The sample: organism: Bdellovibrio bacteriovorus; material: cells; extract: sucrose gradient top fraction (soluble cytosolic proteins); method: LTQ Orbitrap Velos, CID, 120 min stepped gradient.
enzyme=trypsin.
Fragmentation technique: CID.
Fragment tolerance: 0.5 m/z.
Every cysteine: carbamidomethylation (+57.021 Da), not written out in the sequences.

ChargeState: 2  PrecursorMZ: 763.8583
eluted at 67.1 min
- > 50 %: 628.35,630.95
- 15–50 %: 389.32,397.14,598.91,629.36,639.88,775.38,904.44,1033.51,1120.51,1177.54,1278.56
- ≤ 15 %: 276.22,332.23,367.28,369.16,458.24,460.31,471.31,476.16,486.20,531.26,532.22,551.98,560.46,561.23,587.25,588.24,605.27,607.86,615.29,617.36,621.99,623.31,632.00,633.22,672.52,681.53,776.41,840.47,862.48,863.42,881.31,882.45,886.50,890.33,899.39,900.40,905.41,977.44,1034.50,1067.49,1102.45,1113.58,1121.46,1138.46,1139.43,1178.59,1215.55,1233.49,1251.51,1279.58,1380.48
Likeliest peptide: FTTGSEEM[Oxidation]PAALEK
P(correct): 0.99
Modifications: oxidation on M8
Chemical formula: C65H103N15O25S
Precursor mass error: +3.3 ppm
Bonds covered: 12 of 13
Species: Bdellovibrio bacteriovorus
Order taken from the database: F1-T2
Marked peaks: 276.22 = y2 | 389.32 = y3 | 460.31 = y4 | 531.26 = y5 | 628.35 = y6 | 775.38 = y7 | 904.44 = y8 | 1033.51 = y9 | 1120.51 = y10 | 1177.54 = y11 | 1278.56 = y12 | 639.88 = y12^2 | 623.31 = b6 | 899.39 = b8 | 1067.49 = b10 | 1138.46 = b11 | 1251.51 = b12 | 1380.48 = b13 | 886.50 = y8-18 | 1102.45 = y10-18 | 551.98 = y10-18^2 | 630.95 = y12-18^2 | 332.23 = b3-18 | 476.16 = b5-18 | 605.27 = b6-18 | 881.31 = b8-18 | 1233.49 = b12-18 | 532.22 = y5 isotope | 629.36 = y6 isotope | 776.41 = y7 isotope | 882.45 = b8-18 isotope | 900.40 = b8 isotope | 905.41 = y8 isotope | 1034.50 = y9 isotope | 1139.43 = b11 isotope | 1178.59 = y11 isotope | 1279.58 = y12 isotope